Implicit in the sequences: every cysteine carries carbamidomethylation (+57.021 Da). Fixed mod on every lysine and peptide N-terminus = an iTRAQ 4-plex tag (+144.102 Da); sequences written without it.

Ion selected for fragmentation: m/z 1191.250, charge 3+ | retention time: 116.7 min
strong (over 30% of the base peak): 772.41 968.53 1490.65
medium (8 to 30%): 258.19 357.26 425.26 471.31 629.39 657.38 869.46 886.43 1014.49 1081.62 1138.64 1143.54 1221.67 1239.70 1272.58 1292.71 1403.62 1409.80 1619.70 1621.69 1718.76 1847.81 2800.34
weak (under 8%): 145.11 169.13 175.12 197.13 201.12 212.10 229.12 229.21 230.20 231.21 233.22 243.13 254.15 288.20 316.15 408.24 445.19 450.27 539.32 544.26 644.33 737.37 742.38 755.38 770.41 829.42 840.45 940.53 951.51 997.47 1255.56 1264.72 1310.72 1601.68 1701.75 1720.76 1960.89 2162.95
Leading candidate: LVNWDPVLGTAVSDLEVESMEEQGSMWHIR (99%)
Modified residues: only the fixed ones; Share of listed intensity explained: 90%; Bond coverage: 26 of 29; Protein match: Valine--tRNA ligase (valS, Q5F5W0); Order not shown by the fragments: T10-A11, S13-D14, M26-W27
Ion assignments: {"y1": 175.12, "y2": 288.20, "y3": 425.26, "y5": 742.38, "y6": 829.42, "y7": 886.43, "y8": 1014.49, "y9": 1143.54, "y10": 1272.58, "y11": 1403.62, "y12": 1490.65, "y13": 1619.70, "y14": 1718.76, "y15": 1847.81, "y16": 1960.89, "y18": 2162.95, "y25": 2800.34, "b1": 258.19, "b2": 357.26, "b3": 471.31, "b4": 657.38, "b5": 772.41, "b6": 869.46, "b7": 968.53, "b8": 1081.62, "b9": 1138.64, "b11": 1310.72, "b12": 1409.80, "y3-NH3": 408.24, "y8-NH3": 997.47, "y10-NH3": 1255.56, "y13-H2O": 1601.68, "y14-NH3": 1701.75, "b5-NH3": 755.38, "b7-NH3": 951.51, "b10-H2O": 1221.67, "b11-H2O": 1292.71, "a1": 230.20, "a4": 629.39, "a7": 940.53, "internal PV-CO": 169.13, "internal PV": 197.13, "internal DL-CO": 201.12, "internal DL": 229.12, "internal LE": 243.13, "internal SDL": 316.15, "internal SDLE": 445.19, "internal PVLGTA": 539.32, "cleaved tag": 145.11}

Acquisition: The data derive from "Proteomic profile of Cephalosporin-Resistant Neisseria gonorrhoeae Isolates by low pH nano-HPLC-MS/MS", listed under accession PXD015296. The sample was prepared from Neisseria gonorrhoeae. The sample: material: cells; medium: GC agar; time: 20 h growth; extract: whole-cell lysate, tryptic peptides; itraq channels: reference strain ATCC 49226 (114) and three cephalosporin-resistant clinical isolates (115, 116, 117). Enzyme: trypsin. Measurements were performed with Q Exactive as the instrument.